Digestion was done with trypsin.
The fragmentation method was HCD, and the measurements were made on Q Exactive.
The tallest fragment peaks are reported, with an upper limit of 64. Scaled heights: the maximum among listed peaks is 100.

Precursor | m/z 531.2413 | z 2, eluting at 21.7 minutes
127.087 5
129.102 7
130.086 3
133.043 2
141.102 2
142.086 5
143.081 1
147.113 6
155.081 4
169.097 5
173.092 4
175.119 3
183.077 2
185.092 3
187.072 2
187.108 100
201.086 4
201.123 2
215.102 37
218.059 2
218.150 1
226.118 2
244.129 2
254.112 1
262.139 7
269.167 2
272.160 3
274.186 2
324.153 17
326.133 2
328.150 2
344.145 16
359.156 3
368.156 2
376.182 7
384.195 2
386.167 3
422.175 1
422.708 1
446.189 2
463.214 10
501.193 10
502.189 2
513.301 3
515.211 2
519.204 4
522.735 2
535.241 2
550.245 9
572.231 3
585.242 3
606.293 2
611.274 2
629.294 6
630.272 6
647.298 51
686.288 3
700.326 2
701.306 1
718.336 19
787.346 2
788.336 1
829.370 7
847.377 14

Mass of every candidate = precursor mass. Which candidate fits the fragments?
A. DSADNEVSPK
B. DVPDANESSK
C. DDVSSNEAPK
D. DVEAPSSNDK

Candidate D: DVEAPSSNDK. Matching the b and y ions to the spectrum gives 1 for A, 3 for B, 1 for C and 11 for D.

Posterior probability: 0.99
Peak assignments: a_2 (187.108), y_6 (647.298), b_2 (215.102), y_7 (718.336), y_6++ (324.153), b_3 (344.145), y_8 (847.377), PSSND internal (501.193), y_4 (463.214), y_5 (550.245), y_8-H2O (829.370), y_3 (376.182), y_2 (262.139), y_1-H2O (129.102), y_1 (147.113), y_6-H2O (629.294), y_6-NH3 (630.272), AP internal (169.097), EA internal (201.086), EA-CO internal (173.092), y_3-NH3 (359.156), y_1-NH3 (130.086), PS internal (185.092), PSSN internal (386.167), b_3-H2O (326.133), y_4-NH3 (446.189), EA-H2O internal (183.077), y_7-H2O (700.326), AP-CO internal (141.102), y_2-H2O (244.129), y_7-NH3 (701.306)